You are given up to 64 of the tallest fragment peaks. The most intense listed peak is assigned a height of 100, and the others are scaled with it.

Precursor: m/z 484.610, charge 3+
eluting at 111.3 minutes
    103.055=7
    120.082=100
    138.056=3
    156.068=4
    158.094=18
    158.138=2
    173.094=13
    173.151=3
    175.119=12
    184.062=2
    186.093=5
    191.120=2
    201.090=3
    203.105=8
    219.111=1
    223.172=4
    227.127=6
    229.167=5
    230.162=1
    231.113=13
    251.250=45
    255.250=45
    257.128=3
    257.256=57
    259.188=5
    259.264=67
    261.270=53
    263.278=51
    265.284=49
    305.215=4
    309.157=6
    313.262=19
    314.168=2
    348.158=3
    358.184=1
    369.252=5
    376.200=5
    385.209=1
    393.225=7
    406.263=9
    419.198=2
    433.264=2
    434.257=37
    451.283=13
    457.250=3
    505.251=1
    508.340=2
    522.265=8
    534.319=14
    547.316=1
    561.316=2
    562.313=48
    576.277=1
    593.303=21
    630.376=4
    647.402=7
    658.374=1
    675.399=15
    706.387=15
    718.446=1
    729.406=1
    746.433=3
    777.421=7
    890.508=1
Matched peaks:
* 175.119 = y1
* 393.225 = y3
* 522.265 = y4
* 593.303 = y5
* 706.387 = y6
* 777.421 = y7
* 890.508 = y8
* 434.257 = b1
* 562.313 = b2
* 675.399 = b3
* 746.433 = b4
* 158.094 = y1-NH3
* 376.200 = y3-NH3
* 576.277 = y5-NH3
* 658.374 = b3-NH3
* 729.406 = b4-NH3
* 406.263 = a1
* 534.319 = a2
* 647.402 = a3
* 314.168 = IAE internal
* 369.252 = LAIA internal
* 385.209 = AIAE internal
* 120.082 = immonium F
* 305.215 = whole tag
Top candidate: (tmtpro)-EQLAIAEFAR (prob. 99%)
Molecular formula: C59[13C]7H107N15[15N]2O19
Explained intensity: 40%
Bond coverage: 8 of 9
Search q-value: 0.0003
Protein's organism: Cricetulus griseus
Neutral mass: 1450.808 Da

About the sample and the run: Taxonomy: Cricetulus griseus. Experimental condition: run type: fraction series; strain: CHO-K1 GS; material: cells; extract: tryptic peptides, high pH reversed-phase fraction; fraction: fraction 2. Protease used: trypsin. Instrument for these spectra: timsTOF Pro.